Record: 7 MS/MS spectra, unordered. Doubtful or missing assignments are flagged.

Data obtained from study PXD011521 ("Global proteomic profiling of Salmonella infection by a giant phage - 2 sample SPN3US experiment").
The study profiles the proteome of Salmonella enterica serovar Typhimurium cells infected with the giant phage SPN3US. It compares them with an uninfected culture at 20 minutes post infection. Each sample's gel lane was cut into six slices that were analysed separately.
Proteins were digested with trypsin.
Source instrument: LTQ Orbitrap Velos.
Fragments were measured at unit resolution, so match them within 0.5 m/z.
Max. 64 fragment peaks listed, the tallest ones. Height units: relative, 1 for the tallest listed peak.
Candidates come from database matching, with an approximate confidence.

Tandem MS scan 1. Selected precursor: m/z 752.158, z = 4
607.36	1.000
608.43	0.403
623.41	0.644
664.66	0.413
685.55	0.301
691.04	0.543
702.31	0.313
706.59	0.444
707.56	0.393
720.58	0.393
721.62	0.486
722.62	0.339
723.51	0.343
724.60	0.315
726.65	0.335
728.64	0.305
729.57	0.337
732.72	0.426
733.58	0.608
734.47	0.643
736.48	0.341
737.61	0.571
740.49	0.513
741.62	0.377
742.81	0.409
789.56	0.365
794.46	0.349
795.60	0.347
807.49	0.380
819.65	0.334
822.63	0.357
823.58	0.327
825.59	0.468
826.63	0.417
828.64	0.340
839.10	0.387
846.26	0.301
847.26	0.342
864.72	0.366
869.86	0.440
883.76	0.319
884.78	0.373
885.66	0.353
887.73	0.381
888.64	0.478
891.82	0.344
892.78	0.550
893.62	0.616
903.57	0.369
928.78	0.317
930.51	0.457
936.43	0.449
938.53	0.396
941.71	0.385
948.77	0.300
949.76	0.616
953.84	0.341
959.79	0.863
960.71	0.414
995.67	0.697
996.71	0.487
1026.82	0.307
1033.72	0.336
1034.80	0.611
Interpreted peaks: no ion series assigned
Candidate: unidentified

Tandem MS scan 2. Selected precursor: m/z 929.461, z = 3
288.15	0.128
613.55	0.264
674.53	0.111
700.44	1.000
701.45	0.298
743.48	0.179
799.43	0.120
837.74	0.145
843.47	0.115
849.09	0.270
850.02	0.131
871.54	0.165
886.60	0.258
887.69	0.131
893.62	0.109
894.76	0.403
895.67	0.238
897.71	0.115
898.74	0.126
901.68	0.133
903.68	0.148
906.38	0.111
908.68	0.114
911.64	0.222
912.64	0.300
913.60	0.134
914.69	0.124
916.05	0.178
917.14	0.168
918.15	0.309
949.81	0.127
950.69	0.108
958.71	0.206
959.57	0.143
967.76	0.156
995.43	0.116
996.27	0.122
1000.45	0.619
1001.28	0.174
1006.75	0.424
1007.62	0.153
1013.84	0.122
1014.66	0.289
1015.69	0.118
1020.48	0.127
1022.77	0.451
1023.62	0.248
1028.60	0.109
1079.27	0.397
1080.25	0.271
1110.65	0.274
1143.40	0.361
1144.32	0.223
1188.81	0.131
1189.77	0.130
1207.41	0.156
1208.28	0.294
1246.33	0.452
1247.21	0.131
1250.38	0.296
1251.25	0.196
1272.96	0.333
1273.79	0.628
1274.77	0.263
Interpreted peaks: 288.15 = y(2); 674.53 = y(10)²⁺; 743.48 = b(6); 837.74 = y(13)²⁺; 871.54 = b(7); 894.76 = y(14)²⁺; 958.71 = y(15)²⁺; 1020.48 = y(8)-NH3; 1022.77 = y(16)²⁺; 1079.27 = y(17)²⁺; 1143.40 = y(18)²⁺; 1250.38 = b(20)²⁺; 1272.96 = y(20)²⁺
Candidate: LQMQQ(+0.98)LQQNNIVYFDLDKYDIR - very low; alternatively LQMQ(+0.98)QLQQNNIVYFDLDKYDIR - very low; alternatively LQ(+0.98)MQQLQQNNIVYFDLDKYDIR - very low; alternatively LQMQQLQ(+0.98)QNNIVYFDLDKYDIR - very low

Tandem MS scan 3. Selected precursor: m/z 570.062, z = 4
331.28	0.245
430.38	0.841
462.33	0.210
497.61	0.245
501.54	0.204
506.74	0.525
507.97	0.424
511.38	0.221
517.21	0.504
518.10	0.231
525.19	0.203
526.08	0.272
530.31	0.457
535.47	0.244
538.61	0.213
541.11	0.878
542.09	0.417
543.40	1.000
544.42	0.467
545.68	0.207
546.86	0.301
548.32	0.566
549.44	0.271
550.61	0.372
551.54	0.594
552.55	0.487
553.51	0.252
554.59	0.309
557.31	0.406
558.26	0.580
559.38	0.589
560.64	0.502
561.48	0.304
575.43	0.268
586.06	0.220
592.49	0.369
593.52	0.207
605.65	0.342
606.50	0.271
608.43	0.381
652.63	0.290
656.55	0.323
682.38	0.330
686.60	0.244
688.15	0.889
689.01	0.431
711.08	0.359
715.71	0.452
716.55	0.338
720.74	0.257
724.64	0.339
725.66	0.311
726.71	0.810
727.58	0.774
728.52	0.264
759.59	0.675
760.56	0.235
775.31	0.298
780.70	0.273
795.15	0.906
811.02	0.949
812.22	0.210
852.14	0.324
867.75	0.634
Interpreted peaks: 331.28 = y(3); 430.38 = y(4); 543.40 = y(5); 544.42 = y(5) M+1; 656.55 = y(6); 711.08 = b(12)²⁺ or b(19)³⁺; 775.31 = b(13)²⁺; 811.02 = b(14)²⁺; 867.75 = b(15)²⁺
Candidate: MDFDADKLKENLEALLVALK via the M+1 peak - moderate

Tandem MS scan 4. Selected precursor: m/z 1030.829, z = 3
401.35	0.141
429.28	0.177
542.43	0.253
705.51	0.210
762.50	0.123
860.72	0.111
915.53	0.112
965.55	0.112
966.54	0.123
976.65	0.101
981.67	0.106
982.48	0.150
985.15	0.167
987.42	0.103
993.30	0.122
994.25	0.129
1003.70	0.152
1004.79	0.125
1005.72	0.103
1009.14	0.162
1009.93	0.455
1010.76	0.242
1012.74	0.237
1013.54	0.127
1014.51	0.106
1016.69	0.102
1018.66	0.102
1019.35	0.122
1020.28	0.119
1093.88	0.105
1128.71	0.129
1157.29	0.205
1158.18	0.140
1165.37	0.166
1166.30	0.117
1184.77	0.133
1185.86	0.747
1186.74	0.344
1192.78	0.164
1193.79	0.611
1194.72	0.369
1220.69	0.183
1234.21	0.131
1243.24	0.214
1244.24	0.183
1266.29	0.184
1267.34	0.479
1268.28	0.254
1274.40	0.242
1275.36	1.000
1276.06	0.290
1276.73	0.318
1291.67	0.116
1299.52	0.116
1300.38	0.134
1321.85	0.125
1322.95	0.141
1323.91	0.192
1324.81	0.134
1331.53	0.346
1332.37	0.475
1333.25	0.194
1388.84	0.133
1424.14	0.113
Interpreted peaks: 429.28 = b(4); 542.43 = b(5); 705.51 = b(6); 762.50 = b(7); 965.55 = y(8); 993.30 = y(17)²⁺; 1165.37 = y(21)²⁺; 1193.79 = y(22)²⁺; 1275.36 = y(23)²⁺; 1299.52 = b(24)²⁺; 1331.53 = y(24)²⁺; 1424.14 = y(26)²⁺
Candidate: FPAIIYGGSEAP(+15.99)IAIELDHDQVMNM(+15.99)QAK - very low; alternatively FPAIIYGGSEAPIAIELDHDQVM(+15.99)NM(+15.99)QAK - very low; alternatively FPAIIYGGSEAP(+15.99)IAIELDHDQVM(+15.99)NMQAK - very low

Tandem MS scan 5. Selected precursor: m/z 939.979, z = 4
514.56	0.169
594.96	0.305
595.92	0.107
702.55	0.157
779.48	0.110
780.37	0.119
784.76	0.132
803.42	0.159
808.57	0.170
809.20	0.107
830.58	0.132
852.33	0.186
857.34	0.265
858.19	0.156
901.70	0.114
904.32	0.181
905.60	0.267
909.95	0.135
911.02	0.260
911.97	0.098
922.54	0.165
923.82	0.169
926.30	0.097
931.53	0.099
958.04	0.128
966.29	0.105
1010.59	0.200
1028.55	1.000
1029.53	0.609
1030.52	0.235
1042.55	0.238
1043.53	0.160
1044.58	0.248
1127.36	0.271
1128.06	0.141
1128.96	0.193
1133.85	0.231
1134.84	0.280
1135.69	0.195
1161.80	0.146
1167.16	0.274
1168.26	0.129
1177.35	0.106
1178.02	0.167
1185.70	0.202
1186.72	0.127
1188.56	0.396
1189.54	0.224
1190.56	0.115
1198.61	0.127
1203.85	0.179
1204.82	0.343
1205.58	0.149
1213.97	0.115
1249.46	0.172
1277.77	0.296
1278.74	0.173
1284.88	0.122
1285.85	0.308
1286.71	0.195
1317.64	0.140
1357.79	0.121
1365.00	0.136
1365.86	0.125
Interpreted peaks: 594.96 = y(10)²⁺; 702.55 = y(6); 830.58 = y(7); 931.53 = y(8); 1010.59 = y(9)-H2O; 1028.55 = y(9); 1029.53 = y(9) M+1; 1134.84 = b(22)²⁺; 1188.56 = y(10); 1189.54 = y(10) M+1; 1317.64 = y(11)
Candidate: GNVIN(+0.98)LSLGFSHPVDHQLPAGITAEC(+57.02)PTQTEIVLK - very low; alternatively GN(+0.98)VINLSLGFSHPVDHQLPAGITAEC(+57.02)PTQTEIVLK - very low; alternatively GNVINLSLGFSHPVDHQ(+0.98)LPAGITAEC(+57.02)PTQTEIVLK - very low

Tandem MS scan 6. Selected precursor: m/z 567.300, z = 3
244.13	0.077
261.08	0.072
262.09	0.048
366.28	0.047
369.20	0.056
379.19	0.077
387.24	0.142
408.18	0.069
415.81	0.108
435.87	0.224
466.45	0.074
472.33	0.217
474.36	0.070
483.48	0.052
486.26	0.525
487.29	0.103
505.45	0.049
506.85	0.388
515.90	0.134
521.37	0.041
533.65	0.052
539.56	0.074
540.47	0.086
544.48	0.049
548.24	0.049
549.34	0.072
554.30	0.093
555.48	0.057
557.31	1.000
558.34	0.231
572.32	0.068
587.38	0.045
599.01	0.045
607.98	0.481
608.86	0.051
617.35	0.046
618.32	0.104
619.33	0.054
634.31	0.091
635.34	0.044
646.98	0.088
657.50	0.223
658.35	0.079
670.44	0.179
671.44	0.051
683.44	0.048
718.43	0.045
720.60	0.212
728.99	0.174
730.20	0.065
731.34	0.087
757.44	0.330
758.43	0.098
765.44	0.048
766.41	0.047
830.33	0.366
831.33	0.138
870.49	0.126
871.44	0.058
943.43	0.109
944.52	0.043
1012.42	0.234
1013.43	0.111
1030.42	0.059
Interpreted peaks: 244.13 = y(2); 261.08 = b(2); 369.20 = y(3)-H2O; 379.19 = y(7)²⁺; 387.24 = y(3); 408.18 = b(3); 415.81 = b(7)²⁺; 435.87 = y(8)²⁺; 472.33 = b(8)²⁺; 486.26 = y(4); 487.29 = y(4) M+1; 506.85 = b(9)-H2O²⁺; 515.90 = b(9)²⁺; 557.31 = y(5); 558.34 = y(5) M+1; 572.32 = b(10)²⁺; 607.98 = b(11)²⁺; 634.31 = b(5); 635.34 = b(5) M+1; 646.98 = y(12)²⁺; 657.50 = b(12)²⁺; 670.44 = y(6); 671.44 = y(6) M+1; 720.60 = y(13)²⁺; 728.99 = b(13)²⁺; 731.34 = b(6); 757.44 = y(7); 758.43 = y(7) M+1; 830.33 = b(7); 831.33 = b(7) M+1; 870.49 = y(8); 871.44 = y(8) M+1; 943.43 = b(8); 944.52 = b(8) M+1; 1012.42 = b(9)-H2O; 1013.43 = b(9)-H2O M+1; 1030.42 = b(9)
Candidate: MEFPEPVISIAVE(+14.02)PK - high
Modified residues: methylation on E13 | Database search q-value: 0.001

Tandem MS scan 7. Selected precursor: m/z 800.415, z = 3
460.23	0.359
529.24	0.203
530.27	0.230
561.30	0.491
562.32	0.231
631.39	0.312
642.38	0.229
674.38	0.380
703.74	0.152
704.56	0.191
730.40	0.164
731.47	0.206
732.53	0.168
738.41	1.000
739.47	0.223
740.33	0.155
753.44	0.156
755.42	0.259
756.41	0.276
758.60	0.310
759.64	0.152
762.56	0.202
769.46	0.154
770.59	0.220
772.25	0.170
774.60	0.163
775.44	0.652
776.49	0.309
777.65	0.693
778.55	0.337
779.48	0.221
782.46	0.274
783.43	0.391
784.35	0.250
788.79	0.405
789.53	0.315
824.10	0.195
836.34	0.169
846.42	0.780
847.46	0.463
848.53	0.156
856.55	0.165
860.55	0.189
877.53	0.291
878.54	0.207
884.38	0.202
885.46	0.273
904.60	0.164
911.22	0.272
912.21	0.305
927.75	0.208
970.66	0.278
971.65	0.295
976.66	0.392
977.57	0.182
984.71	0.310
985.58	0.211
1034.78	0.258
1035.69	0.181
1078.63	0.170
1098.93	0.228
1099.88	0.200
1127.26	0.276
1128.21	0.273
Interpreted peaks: 460.23 = y(4); 529.24 = b(5); 561.30 = y(5); 562.32 = y(5) M+1; 642.38 = b(6); 674.38 = y(6); 755.42 = b(7); 758.60 = y(14)²⁺; 775.44 = y(7); 776.49 = y(7) M+1; 777.65 = b(14)²⁺; 846.42 = y(8); 847.46 = y(8) M+1; 884.38 = b(8); 970.66 = b(18)²⁺; 1127.26 = b(21)²⁺
Candidate: ANEVDLLEE(+14.02)ELGNLATLTDVVK - very low; alternatively ANEVDLLEEE(+14.02)LGNLATLTDVVK - very low